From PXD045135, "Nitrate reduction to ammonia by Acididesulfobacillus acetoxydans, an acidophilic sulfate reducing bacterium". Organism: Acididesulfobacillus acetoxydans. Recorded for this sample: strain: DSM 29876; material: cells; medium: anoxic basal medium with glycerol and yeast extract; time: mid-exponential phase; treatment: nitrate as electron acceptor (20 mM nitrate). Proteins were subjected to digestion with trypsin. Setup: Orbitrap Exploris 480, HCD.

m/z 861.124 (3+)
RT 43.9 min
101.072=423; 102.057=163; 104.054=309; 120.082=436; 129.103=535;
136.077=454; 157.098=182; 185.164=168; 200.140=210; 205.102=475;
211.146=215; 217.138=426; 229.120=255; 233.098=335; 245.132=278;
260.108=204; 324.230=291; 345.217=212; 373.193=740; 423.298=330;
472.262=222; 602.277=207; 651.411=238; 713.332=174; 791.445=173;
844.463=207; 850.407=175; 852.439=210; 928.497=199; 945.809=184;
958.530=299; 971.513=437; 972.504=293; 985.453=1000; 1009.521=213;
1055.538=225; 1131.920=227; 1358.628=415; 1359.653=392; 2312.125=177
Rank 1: MLQVPLLVLDTPYLPGEMTDHAK (60%); else anything else (40%)
Precursor neutral mass: 2580.350 Da
What each peak is:
985.453,y9
373.193,b3
129.103,y1-H2O
136.077,imm Y
217.138,a2
101.072,imm Q
1358.628,y12
423.298,int VPLL
104.054,imm M
324.230,int PLL
245.132,b2
651.411,int PLLVLD
1055.538,y19(2+)
472.262,b4
200.140,y2-H2O
102.057,imm E